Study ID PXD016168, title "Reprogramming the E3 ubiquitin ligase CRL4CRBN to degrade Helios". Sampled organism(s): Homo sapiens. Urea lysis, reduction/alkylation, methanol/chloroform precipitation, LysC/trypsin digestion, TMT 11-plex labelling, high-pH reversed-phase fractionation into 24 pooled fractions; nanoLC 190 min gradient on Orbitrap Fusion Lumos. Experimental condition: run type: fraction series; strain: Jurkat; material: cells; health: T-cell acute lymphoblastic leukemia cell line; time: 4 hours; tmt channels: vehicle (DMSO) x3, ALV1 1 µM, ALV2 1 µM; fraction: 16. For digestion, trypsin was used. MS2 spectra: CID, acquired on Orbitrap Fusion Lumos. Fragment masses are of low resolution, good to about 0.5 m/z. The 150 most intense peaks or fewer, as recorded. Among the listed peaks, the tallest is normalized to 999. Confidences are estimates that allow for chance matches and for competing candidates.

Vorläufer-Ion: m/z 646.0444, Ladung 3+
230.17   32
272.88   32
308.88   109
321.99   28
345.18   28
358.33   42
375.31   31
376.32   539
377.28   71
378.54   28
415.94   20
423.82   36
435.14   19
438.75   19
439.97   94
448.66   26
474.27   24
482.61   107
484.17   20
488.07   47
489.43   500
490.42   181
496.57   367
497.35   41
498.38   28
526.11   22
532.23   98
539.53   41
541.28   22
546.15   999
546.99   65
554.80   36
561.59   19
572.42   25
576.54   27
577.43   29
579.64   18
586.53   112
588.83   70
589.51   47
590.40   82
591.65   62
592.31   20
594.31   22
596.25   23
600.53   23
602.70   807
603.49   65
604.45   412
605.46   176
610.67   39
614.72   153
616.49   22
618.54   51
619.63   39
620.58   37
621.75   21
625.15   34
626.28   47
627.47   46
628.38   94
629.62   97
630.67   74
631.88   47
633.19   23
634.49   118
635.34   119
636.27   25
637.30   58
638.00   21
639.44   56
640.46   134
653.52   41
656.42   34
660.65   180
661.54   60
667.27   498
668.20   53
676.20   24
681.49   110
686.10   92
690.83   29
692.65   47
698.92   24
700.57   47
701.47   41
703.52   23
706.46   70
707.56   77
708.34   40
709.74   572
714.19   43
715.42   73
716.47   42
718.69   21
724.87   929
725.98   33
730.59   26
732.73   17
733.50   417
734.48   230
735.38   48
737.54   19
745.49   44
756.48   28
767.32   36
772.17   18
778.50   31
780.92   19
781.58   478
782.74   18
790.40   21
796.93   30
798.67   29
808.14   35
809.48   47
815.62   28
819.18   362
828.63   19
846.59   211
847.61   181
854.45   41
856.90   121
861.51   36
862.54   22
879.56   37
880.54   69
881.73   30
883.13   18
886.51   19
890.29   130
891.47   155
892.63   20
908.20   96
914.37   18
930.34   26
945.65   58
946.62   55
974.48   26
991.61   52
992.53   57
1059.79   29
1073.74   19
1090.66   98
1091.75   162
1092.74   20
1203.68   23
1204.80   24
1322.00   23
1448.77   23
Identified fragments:
b7(2+) 546.15
b10(2+) 724.87
b8(2+) 602.70
y1 376.32
y2 489.43
b9(2+) 667.27
y4 733.50
y3 604.45
b6(2+) 496.57
y4+i 734.48
y5 846.59
y2+i 490.42
y3+i 605.46
prec-H2O(3+) 640.46
y3-H2O 586.53
b3(2+) 308.88
b7 1090.66
b5(2+) 439.97
y1+i 377.28
y6 945.65
b6 991.61
b5-NH3 861.51
b1 345.18
b5-NH3+i 862.54
Best hit: [TMT6plex]-DRDVYLVIEDLK[TMT6plex] (very strong, 99%)
PTMs: a TMT 6/10/11-plex tag on the N-terminus and a TMT 6/10/11-plex tag on K12; Theoretical neutral mass: 1935.1083 Da; Mass error: +1.6 ppm; Matched intensity: 50%; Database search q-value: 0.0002; From protein: HAUS augmin-like complex subunit 1 (HAUS1, Q96CS2); Taxon: Homo sapiens; Precursor neutral mass: 1935.111 Da